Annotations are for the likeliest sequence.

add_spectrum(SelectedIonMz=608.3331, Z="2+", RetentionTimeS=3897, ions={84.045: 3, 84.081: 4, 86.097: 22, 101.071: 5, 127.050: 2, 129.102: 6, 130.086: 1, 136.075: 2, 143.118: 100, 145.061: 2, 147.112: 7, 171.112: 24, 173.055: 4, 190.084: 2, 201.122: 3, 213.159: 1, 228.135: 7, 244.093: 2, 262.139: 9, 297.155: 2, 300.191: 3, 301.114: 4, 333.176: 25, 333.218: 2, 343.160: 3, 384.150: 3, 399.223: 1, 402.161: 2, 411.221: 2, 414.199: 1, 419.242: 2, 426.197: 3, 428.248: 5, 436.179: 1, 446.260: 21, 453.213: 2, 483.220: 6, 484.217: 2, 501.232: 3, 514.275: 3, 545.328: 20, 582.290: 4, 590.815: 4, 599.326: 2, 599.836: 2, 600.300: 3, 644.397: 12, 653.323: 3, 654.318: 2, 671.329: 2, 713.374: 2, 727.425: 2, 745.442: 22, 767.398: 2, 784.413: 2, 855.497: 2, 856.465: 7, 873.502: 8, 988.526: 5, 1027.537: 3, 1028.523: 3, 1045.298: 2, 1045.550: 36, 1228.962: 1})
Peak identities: 143.118: a2, 1045.550: y10, 333.176: y3, 171.112: b2, 745.442: y7, 86.097: imm(L/I), 446.260: y4, 545.328: y5, 644.397: y6, 262.139: y2, 873.502: y8, 147.112: y1, 228.135: b3, 129.102: y1-H2O, 988.526: y9, 428.248: y4-H2O, 101.071: imm(Q), 173.055: internal GD, 301.114: internal GDQ, 84.081: imm(K-NH3), 201.122: internal TV, 653.323: b7-H2O, 1027.537: y10-H2O, 343.160: b4, 300.191: internal TVV, 1028.523: y10-NH3, 84.045: imm(Q-NH3), 514.275: y10-H2O++, 671.329: b7, 402.161: internal GDQT, 599.326: parent-H2O++, 145.061: internal GD-CO, 855.497: y8-H2O, 244.093: internal DQ, 130.086: y1-NH3, 213.159: internal VI, 414.199: internal IGDQ, 399.223: internal VIAD
ID: GIGDQTVVIADK
Reliability: 99%
Also possible: none
Formula: C52H90N14O19 | Calculated monoisotopic mass: 1214.6507 Da | Matched intensity: 86% | Organism: Bacillus atrophaeus | Measured neutral mass: 1214.652 Da | Order taken from the database: G1-I2

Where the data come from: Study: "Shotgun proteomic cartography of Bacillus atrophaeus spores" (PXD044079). Sample species: Bacillus atrophaeus ATCC 9372. The sample: strain: ATCC 9372; material: spores; extract: SDS-PAGE single band, trypsin digest. Digestion protease: trypsin. Data acquired on Q Exactive HF.